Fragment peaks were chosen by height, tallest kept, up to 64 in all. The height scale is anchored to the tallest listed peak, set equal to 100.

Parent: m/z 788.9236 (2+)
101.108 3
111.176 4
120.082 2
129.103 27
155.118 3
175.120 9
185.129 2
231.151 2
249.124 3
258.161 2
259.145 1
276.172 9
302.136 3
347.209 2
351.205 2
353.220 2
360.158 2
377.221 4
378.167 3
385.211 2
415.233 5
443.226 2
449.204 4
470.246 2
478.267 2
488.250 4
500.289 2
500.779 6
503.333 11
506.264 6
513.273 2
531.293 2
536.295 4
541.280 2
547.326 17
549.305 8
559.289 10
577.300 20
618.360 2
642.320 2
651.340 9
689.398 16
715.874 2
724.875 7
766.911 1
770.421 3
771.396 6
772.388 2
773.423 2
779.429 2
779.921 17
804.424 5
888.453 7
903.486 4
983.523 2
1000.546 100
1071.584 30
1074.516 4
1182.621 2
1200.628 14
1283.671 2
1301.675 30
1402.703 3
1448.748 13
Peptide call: KFTEAPVDADTVKR
Confidence: firm, 99%
Next best: none close
Monoisotopic mass: 1575.8257 Da; Precursor error: +4.4 ppm; Cleavages seen: 11 of 13; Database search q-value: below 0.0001; Source protein: Nitroreductase family protein (DVU_2422, Q729C9); Residues: 15-28; Measured neutral mass: 1575.833 Da; Residues the ladder does not order: T11-K13
Ion assignments:
mz,ion
101.108,a1
120.082,immonium F
175.120,y1
249.124,internal-FT
258.161,b2-H2O
259.145,b2-NH3
276.172,b2
302.136,internal-TEA
360.158,internal-FTE-H2O
377.221,b3
378.167,internal-FTE
449.204,internal-FTEA
478.267,a4
488.250,b4-H2O
500.779,y9 2+
503.333,y4
506.264,b4
536.295,y10 2+
549.305,a5
559.289,b5-H2O
577.300,b5
618.360,y5
651.340,y12 2+
689.398,y6
715.874,y13-H2O 2+
724.875,y13 2+
773.423,b7
779.921,precursor-H2O 2+
804.424,y7
888.453,b8
903.486,y8
983.523,y9-NH3
1000.546,y9
1071.584,y10
1074.516,b10
1182.621,y11-H2O
1200.628,y11
1283.671,y12-H2O
1301.675,y12
1448.748,y13

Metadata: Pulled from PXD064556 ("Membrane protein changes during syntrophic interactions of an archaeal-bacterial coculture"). Species in the dataset: Nitratidesulfovibrio vulgaris str. Hildenborough and Methanococcus maripaludis S2. Conditions of this sample: material: whole cells; medium: CCMA medium, anaerobic, 37 °C; time: stationary phase. Peptides were generated by digestion with trypsin. Fragment spectra were generated by HCD and measured on Orbitrap Exploris 480.